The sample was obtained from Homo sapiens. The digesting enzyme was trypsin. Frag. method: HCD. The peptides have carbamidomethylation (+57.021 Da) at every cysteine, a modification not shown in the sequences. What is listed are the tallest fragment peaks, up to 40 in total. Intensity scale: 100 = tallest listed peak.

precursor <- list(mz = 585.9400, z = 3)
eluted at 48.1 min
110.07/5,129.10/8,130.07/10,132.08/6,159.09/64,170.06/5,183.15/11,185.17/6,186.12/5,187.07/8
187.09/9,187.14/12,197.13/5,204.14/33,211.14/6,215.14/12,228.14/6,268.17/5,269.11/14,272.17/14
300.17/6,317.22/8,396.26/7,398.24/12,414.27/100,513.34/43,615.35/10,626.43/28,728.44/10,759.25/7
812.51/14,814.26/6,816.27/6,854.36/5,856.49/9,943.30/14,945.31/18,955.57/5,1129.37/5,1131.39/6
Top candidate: M(ox)YCSAEGEWLVPIGK [fairly confident]
Precursor error: -1.5 ppm
Explained intensity: 67%
Taxon: Homo sapiens
Neutral mass: 1754.798 Da
Peak labels:
414.27 → y4
159.09 → W immonium
513.34 → y5
204.14 → y2
626.43 → y6
812.51 → y7
272.17 → int. WL-CO
398.24 → y7-NH3^2+
183.15 → int. PI-CO
129.10 → y1-H2O
317.22 → y3
187.07 → int. EG
396.26 → y4-H2O
300.17 → int. WL
211.14 → int. PI
268.17 → int. PIG
186.12 → y2-H2O
197.13 → int. VP